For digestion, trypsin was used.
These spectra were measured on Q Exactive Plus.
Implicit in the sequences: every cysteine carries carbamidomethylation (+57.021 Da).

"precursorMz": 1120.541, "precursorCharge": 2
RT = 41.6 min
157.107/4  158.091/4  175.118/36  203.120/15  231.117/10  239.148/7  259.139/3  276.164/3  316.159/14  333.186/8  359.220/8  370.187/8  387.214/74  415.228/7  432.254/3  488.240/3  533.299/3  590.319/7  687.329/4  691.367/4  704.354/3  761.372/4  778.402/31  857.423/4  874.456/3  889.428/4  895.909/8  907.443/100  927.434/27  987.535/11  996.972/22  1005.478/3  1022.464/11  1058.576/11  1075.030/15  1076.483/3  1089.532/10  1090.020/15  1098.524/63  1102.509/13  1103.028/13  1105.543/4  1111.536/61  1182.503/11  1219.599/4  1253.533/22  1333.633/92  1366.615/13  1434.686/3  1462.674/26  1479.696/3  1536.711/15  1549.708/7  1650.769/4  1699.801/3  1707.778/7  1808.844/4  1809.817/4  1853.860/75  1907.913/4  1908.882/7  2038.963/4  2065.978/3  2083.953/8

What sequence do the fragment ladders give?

For precursor m/z 1120.541 and charge 2+: neutral mass 2239.067 Da.

Take water plus a proton (19.018) as the start and read the y series from the C-terminus:
y1 175.118: +156.100 = R
y2 276.164: +101.046 = T
y3 333.186: +57.022 = G
y4 432.254: +99.068 = V
y5 533.299: +101.045 = T
y6 590.319: +57.020 = G
y7 691.367: +101.048 = T
y8 778.402: +87.035 = S
y9 907.443: +129.041 = E
y10 1022.464: +115.021 = D
y11 1182.503: +160.039 = C(+57.02)
y12 1253.533: +71.030 = A
y13 1366.615: +113.082 = L/I
y14 1479.696: +113.081 = L/I
y15 1536.711: +57.015 = G
y? 1853.860: +317.149 = a stretch that the mass alone does not identify
Interval from the last y ion to the full peptide (MH+): 386.21 = a stretch that the mass alone does not identify

Stepping through the b ions from the N-terminus, beginning from a proton (1.007):
b2 231.117: +230.110 = possibly E + T, or M + V (order not shown)
b3 387.214: +156.097 = R
b? 704.354: +317.140 = a stretch that the mass alone does not identify
b? 761.372: +57.018 = G
b? 874.456: +113.084 = L/I
b? 987.535: +113.079 = L/I
b? 1058.576: +71.041 = A
b? 1333.633: +275.057 = possibly C(+57.02) + D (order not shown)
b? 1462.674: +129.041 = E
b? 1549.708: +87.034 = S
b? 1650.769: +101.061 = T
b? 1707.778: +57.009 = G
b? 1808.844: +101.066 = T
b? 1907.913: +99.069 = V
b? 2065.978: +158.065 = possibly A + S, or G + T (order not shown)
Last b -> MH+ - H2O (whole peptide): 156.09 = R

What the steps support is <gap 230.110>R<gap 317.140>GLLACDESTGTVGTR; they leave the rest open. Any L could be I.

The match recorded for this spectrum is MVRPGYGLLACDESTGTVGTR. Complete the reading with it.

230.110: MV, 230.109 by calculation
317.140: PGY, 317.138 by calculation
Calculated mass 2239.073 Da; observed 2239.067 Da.

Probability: 0.99
Identified fragments: 157.107 = y1-H2O; 158.091 = y1-NH3; 175.118 = y1; 203.120 = a2; 231.117 = b2; 259.139 = y2-NH3; 276.164 = y2; 316.159 = y3-NH3; 333.186 = y3; 359.220 = a3; 370.187 = b3-NH3; 387.214 = b3; 415.228 = y4-NH3; 432.254 = y4; 533.299 = y5; 590.319 = y6; 687.329 = b6-NH3; 691.367 = y7; 704.354 = b6; 761.372 = b7; 778.402 = y8; 857.423 = b8-NH3; 874.456 = b8; 889.428 = y9-H2O; 895.909 = b17-H2O++; 907.443 = y9; 927.434 = y18++; 987.535 = b9; 996.972 = y19-NH3++; 1005.478 = y19++; 1022.464 = y10; 1058.576 = b10; 1111.536 = parent-H2O++; 1182.503 = y11; 1253.533 = y12; 1333.633 = b12; 1366.615 = y13; 1434.686 = a13; 1462.674 = b13; 1479.696 = y14; 1536.711 = y15; 1549.708 = b14; 1650.769 = b15; 1699.801 = y16; 1707.778 = b16; 1808.844 = b17; 1853.860 = y18; 1907.913 = b18; 2065.978 = b20